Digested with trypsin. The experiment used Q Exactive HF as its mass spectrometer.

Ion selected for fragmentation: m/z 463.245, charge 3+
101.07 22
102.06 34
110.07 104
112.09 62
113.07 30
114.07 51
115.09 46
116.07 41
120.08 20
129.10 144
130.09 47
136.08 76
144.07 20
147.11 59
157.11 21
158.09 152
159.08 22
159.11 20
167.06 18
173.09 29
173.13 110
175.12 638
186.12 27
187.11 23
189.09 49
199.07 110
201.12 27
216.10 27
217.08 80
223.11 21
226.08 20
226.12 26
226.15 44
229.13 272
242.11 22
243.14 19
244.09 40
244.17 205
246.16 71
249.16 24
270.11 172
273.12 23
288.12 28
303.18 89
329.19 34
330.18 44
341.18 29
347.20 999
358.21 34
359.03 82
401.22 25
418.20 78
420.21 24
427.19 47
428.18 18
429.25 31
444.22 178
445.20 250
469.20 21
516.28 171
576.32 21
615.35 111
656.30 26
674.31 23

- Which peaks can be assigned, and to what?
  y_1 +K at 147.11; y_2 +P at 244.17; y_3 +N at 358.21; y_4 +A at 429.25; y_5 +S at 516.28; y_6 +V at 615.35; b_2 +NE at 244.09; b_6 at 674.31; y_1-H2O at 129.10; y_1-NH3 at 130.09; y_2-H2O at 226.15; y_3-NH3 at 341.18; b_2-H2O at 226.08; b_4-NH3 at 469.20; b_6-H2O at 656.30; a_2 at 216.10; Imm-E at 102.06

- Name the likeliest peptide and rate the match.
  * NENKSTVVSANPK (confidence 0.99)

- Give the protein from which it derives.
  Serine/threonine-protein kinase HRK1 (HRK1, Q08732), residues 545 to 557.

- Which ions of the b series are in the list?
  b2 and b6.

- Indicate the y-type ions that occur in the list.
  y1, y2, y3, y4, y5 and y6.

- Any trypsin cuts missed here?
  The chain stayed uncut after K4, which makes 1.